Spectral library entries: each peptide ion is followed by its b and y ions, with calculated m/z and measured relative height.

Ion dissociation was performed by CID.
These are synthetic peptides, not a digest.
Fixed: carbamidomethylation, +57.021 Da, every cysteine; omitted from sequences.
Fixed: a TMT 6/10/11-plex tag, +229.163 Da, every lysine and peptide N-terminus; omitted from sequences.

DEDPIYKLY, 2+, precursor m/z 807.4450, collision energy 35
Peak: 345.197 / 15 <b1>; Peak: 408.247 / 3 <y4^2>; Peak: 474.240 / 9 <b2>; Peak: 513.315 / 2 <y6^2>; Peak: 570.829 / 2 <y7^2>; Peak: 589.267 / 100 <b3>; Peak: 652.423 / 13 <y3>; Peak: 660.366 / 27 <b7^2>;
Peak: 686.319 / 1 <b4>; Peak: 716.908 / 44 <b8^2>; Peak: 815.486 / 7 <y4>; Peak: 962.467 / 5 <b6>; Peak: 1025.623 / 97 <y6>; Peak: 1140.650 / 6 <y7>; Peak: 1269.693 / 13 <y8>

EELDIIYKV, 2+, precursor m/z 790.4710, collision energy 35
Peak: 359.213 / 13 <b1>; Peak: 475.344 / 18 <y2>; Peak: 488.255 / 21 <b2>; Peak: 601.339 / 11 <b3>; Peak: 638.407 / 40 <y3>; Peak: 716.366 / 100 <b4>; Peak: 731.932 / 78 <b8^2>; Peak: 751.492 / 32 <y4>;
Peak: 829.450 / 27 <b5>; Peak: 864.576 / 69 <y5>; Peak: 942.535 / 35 <b6>; Peak: 979.603 / 18 <y6>; Peak: 1092.687 / 19 <y7>; Peak: 1105.598 / 16 <b7>; Peak: 1221.729 / 14 <y8>

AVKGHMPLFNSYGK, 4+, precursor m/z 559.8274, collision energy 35
Peak: 298.684 / 5 <y3^2>; Peak: 317.876 / 2 <b5^3>; Peak: 342.200 / 2 <y4^2>; Peak: 361.556 / 4 <b6^3>; Peak: 376.276 / 12 <y1>; Peak: 393.907 / 4 <b7^3>; Peak: 399.221 / 2 <y5^2>; Peak: 431.602 / 33 <b8^3>;
Peak: 433.297 / 75 <y2>; Peak: 472.756 / 4 <y6^2>; Peak: 474.918 / 2 <y10^3>; Peak: 476.311 / 9 <b5^2>; Peak: 480.625 / 12 <b9^3>; Peak: 493.925 / 2 <y11^3>; Peak: 518.639 / 60 <b10^3>; Peak: 529.298 / 2 <y7^2>;
Peak: 541.831 / 87 <b6^2>; Peak: 547.650 / 45 <b11^3>; Peak: 577.824 / 5 <y8^2>; Peak: 590.357 / 9 <b7^2>; Peak: 596.361 / 100 <y3>; Peak: 602.004 / 19 <b12^3>; Peak: 621.011 / 10 <b13^3>; Peak: 643.344 / 2 <y9^2>;
Peak: 646.899 / 21 <b8^2>; Peak: 683.393 / 15 <y4>; Peak: 720.434 / 25 <b9^2>; Peak: 777.455 / 15 <b10^2>; Peak: 797.435 / 8 <y5>; Peak: 820.971 / 11 <b11^2>; Peak: 944.504 / 2 <y6>

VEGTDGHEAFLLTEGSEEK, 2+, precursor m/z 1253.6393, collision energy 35
Peak: 376.276 / 7 <y1>; Peak: 458.281 / 11 <b2>; Peak: 505.318 / 12 <y2>; Peak: 515.303 / 5 <b3>; Peak: 563.272 / 1 <b9^2>; Peak: 616.350 / 6 <b4>; Peak: 617.840 / 2 <y9^2>; Peak: 634.361 / 8 <y3>;
Peak: 636.807 / 3 <b10^2>; Peak: 691.374 / 6 <y10^2>; Peak: 693.349 / 2 <b11^2>; Peak: 721.393 / 8 <y4>; Peak: 726.893 / 1 <y11^2>; Peak: 731.377 / 100 <b5>; Peak: 749.891 / 2 <b12^2>; Peak: 778.414 / 48 <y5>;
Peak: 788.399 / 6 <b6>; Peak: 791.414 / 1 <y12^2>; Peak: 859.944 / 1 <y13^2>; Peak: 888.454 / 26 <y14^2>; Peak: 907.457 / 22 <y6>; Peak: 925.458 / 24 <b7>; Peak: 996.492 / 1 <y16^2>; Peak: 1001.484 / 1 <b17^2>;
Peak: 1008.505 / 64 <y7>; Peak: 1025.002 / 3 <y17^2>; Peak: 1054.500 / 45 <b8>; Peak: 1066.005 / 1 <b18^2>; Peak: 1089.524 / 6 <y18^2>; Peak: 1121.589 / 36 <y8>; Peak: 1125.537 / 32 <b9>; Peak: 1234.673 / 28 <y9>;
Peak: 1272.606 / 23 <b10>; Peak: 1381.741 / 27 <y10>; Peak: 1385.690 / 35 <b11>; Peak: 1452.778 / 41 <y11>; Peak: 1498.774 / 27 <b12>; Peak: 1581.821 / 30 <y12>; Peak: 1599.822 / 3 <b13>; Peak: 1718.880 / 7 <y13>;
Peak: 1728.864 / 11 <b14>; Peak: 1775.901 / 69 <y14>; Peak: 1785.886 / 3 <b15>; Peak: 1890.928 / 3 <y15>

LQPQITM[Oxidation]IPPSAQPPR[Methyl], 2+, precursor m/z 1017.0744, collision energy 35
Peak: 343.254 / 10 <b1>; Peak: 383.240 / 6 <y3>; Peak: 471.313 / 42 <b2>; Peak: 511.299 / 2 <y4>; Peak: 568.366 / 2 <b3>; Peak: 582.336 / 2 <y5>; Peak: 669.368 / 3 <y6>; Peak: 696.424 / 9 <b4>;
Peak: 766.421 / 5 <y7>; Peak: 781.922 / 6 <y14^2>; Peak: 809.508 / 17 <b5>; Peak: 845.951 / 4 <y15^2>; Peak: 863.473 / 100 <y8>; Peak: 910.556 / 9 <b6>; Peak: 976.557 / 35 <y9>; Peak: 1057.591 / 14 <b7>;
Peak: 1123.593 / 4 <y10>; Peak: 1170.675 / 48 <b8>; Peak: 1224.641 / 13 <y11>; Peak: 1267.728 / 2 <b9>; Peak: 1337.725 / 4 <y12>; Peak: 1465.783 / 1 <y13>; Peak: 1522.850 / 2 <b12>; Peak: 1562.836 / 36 <y14>;
Peak: 1650.909 / 10 <b13>; Peak: 1690.895 / 5 <y15>

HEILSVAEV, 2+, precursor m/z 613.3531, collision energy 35
Peak: 247.129 / 2 <y2>; Peak: 318.166 / 3 <y3>; Peak: 361.724 / 3 <b4^2>; Peak: 405.240 / 3 <b5^2>; Peak: 417.234 / 1 <y4>; Peak: 454.774 / 7 <b6^2>; Peak: 490.292 / 31 <b7^2>; Peak: 496.272 / 6 <b2>;
Peak: 504.266 / 3 <y5>; Peak: 554.814 / 100 <b8^2>; Peak: 617.350 / 2 <y6>; Peak: 722.440 / 8 <b4>; Peak: 809.472 / 4 <b5>; Peak: 908.540 / 11 <b6>; Peak: 979.577 / 12 <b7>

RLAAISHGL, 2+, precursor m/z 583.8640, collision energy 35
Peak: 321.218 / 1 <b4^2>; Peak: 326.182 / 16 <y3>; Peak: 377.760 / 9 <b5^2>; Peak: 386.271 / 8 <b1>; Peak: 391.232 / 2 <y8^2>; Peak: 413.214 / 17 <y4>; Peak: 421.276 / 12 <b6^2>; Peak: 489.806 / 100 <b7^2>;
Peak: 499.355 / 2 <b2>; Peak: 518.317 / 66 <b8^2>; Peak: 526.298 / 10 <y5>; Peak: 570.393 / 8 <b3>; Peak: 597.336 / 3 <y6>; Peak: 641.430 / 13 <b4>; Peak: 668.373 / 3 <y7>; Peak: 754.514 / 42 <b5>;
Peak: 781.457 / 6 <y8>; Peak: 841.546 / 34 <b6>; Peak: 978.605 / 2 <b7>

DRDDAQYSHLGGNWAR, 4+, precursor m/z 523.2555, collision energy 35
Peak: 175.119 / 2 <y1>; Peak: 246.156 / 2 <y2>; Peak: 251.153 / 2 <b2^2>; Peak: 273.643 / 1 <y4^2>; Peak: 308.666 / 6 <b3^2>; Peak: 330.664 / 2 <y6^2>; Peak: 345.197 / 2 <b1>; Peak: 366.180 / 35 <b4^2>;
Peak: 387.206 / 9 <y7^2>; Peak: 401.698 / 2 <b5^2>; Peak: 430.211 / 1 <y11^3>; Peak: 432.235 / 4 <y3>; Peak: 439.872 / 61 <b9^3>; Peak: 455.736 / 7 <y8^2>; Peak: 465.728 / 4 <b6^2>; Peak: 477.567 / 22 <b10^3>;
Peak: 492.232 / 3 <y13^3>; Peak: 496.574 / 25 <b11^3>; Peak: 499.252 / 3 <y9^2>; Peak: 501.298 / 5 <b2>; Peak: 515.581 / 8 <b12^3>; Peak: 546.278 / 4 <y4>; Peak: 547.259 / 13 <b7^2>; Peak: 553.596 / 8 <b13^3>;
Peak: 580.783 / 3 <y10^2>; Peak: 582.608 / 12 <y15^3>; Peak: 590.775 / 53 <b8^2>; Peak: 603.300 / 17 <y5>; Peak: 615.622 / 9 <b14^3>; Peak: 639.301 / 5 <b15^3>; Peak: 644.813 / 5 <y11^2>; Peak: 659.305 / 91 <b9^2>;
Peak: 660.321 / 100 <y6>; Peak: 680.331 / 19 <y12^2>; Peak: 731.352 / 1 <b4>; Peak: 737.845 / 5 <y13^2>; Peak: 773.405 / 23 <y7>; Peak: 910.464 / 1 <y8>; Peak: 1180.543 / 1 <b8>

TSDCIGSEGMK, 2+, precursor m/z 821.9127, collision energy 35
Peak: 331.218 / 6 <b1>; Peak: 376.276 / 22 <y1>; Peak: 390.710 / 2 <y5^2>; Peak: 418.250 / 3 <b2>; Peak: 507.316 / 6 <y2>; Peak: 533.277 / 90 <b3>; Peak: 564.338 / 43 <y3>; Peak: 613.291 / 1 <y9^2>;
Peak: 693.380 / 37 <y4>; Peak: 780.412 / 11 <y5>; Peak: 806.392 / 27 <b5>; Peak: 837.434 / 33 <y6>; Peak: 863.413 / 7 <b6>; Peak: 950.518 / 20 <y7>; Peak: 1079.488 / 32 <b8>; Peak: 1110.548 / 100 <y8>;
Peak: 1136.509 / 9 <b9>; Peak: 1225.575 / 8 <y9>; Peak: 1267.550 / 13 <b10>; Peak: 1312.607 / 14 <y10>

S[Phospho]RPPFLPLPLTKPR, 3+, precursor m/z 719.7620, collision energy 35
Peak: 272.172 / 3 <y2>; Peak: 277.138 / 2 <b2^2>; Peak: 315.218 / 3 <y3^2>; Peak: 325.665 / 3 <b3^2>; Peak: 365.742 / 5 <y4^2>; Peak: 397.169 / 4 <b1>; Peak: 422.284 / 2 <y5^2>; Peak: 447.725 / 10 <b5^2>;
Peak: 470.811 / 48 <y6^2>; Peak: 504.267 / 27 <b6^2>; Peak: 527.353 / 4 <y7^2>; Peak: 553.270 / 21 <b2>; Peak: 575.879 / 35 <y8^2>; Peak: 609.336 / 28 <b8^2>; Peak: 629.430 / 100 <y3>; Peak: 632.421 / 30 <y9^2>;
Peak: 650.322 / 11 <b3>; Peak: 657.862 / 49 <b9^2>; Peak: 705.955 / 58 <y10^2>; Peak: 730.477 / 9 <y4>; Peak: 747.375 / 3 <b4>; Peak: 754.482 / 7 <y11^2>; Peak: 764.928 / 9 <b11^2>; Peak: 803.008 / 72 <y12^2>;
Peak: 843.561 / 7 <y5>; Peak: 881.059 / 18 <y13^2>; Peak: 894.444 / 19 <b5>; Peak: 940.614 / 43 <y6>; Peak: 943.557 / 26 <b12^2>; Peak: 992.083 / 3 <b13^2>; Peak: 1007.528 / 7 <b6>; Peak: 1053.698 / 3 <y7>;
Peak: 1104.580 / 1 <b7>; Peak: 1150.751 / 16 <y8>; Peak: 1217.665 / 3 <b8>; Peak: 1263.835 / 3 <y9>; Peak: 1314.717 / 1 <b9>